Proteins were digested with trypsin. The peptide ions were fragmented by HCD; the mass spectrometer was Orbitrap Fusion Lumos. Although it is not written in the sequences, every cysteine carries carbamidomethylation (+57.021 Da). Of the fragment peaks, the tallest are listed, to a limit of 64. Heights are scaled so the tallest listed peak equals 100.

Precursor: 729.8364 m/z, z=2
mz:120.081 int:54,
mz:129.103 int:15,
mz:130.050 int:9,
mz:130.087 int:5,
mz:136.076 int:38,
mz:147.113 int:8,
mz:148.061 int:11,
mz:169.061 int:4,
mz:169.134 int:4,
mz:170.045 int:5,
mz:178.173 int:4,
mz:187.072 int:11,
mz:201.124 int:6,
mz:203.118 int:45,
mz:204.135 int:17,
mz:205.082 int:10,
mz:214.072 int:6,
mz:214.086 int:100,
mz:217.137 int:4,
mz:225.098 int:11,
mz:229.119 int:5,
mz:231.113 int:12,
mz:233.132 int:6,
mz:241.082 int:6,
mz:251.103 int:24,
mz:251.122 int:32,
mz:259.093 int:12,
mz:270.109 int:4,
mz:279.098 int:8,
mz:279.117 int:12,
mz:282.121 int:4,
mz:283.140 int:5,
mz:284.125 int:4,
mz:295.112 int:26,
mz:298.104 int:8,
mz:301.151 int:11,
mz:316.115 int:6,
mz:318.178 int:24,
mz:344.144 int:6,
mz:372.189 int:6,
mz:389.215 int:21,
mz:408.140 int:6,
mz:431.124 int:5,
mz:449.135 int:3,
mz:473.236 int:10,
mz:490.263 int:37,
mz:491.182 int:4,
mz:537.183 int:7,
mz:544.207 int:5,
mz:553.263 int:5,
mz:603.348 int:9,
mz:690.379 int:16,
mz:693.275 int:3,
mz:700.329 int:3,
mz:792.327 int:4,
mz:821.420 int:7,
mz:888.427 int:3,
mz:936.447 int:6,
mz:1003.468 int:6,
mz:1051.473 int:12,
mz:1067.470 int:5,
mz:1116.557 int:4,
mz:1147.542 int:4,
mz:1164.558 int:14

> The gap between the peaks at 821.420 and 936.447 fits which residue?
The difference is 115.027, which corresponds to aspartate (D), residue mass 115.027.

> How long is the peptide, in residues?
Peptide length = 13 residues.

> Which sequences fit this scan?
FM(+15.99)LDDMSITANGK - 99%

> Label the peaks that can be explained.
147.113: y(1)
204.135: y(2)
318.178: y(3)
389.215: y(4)
490.263: y(5)
603.348: y(6)
690.379: y(7)
821.420: y(8)
936.447: y(9)
1051.473: y(10)
1164.558: y(11)
295.112: b(2)
129.103: y(1)-H2O
130.087: y(1)-NH3
301.151: y(3)-NH3
372.189: y(4)-NH3
473.236: y(5)-NH3
1147.542: y(11)-NH3
231.113: b(2)-CH4SO
792.327: b(7)-CH4SO
344.144: internal LDD
449.135: internal DDMS
491.182: internal M(+15.99)LDD
120.081: imm F

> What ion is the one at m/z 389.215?
The peak at m/z 389.215 comes from y(4), that is, the last 4 residues (ANGK), charge 1+.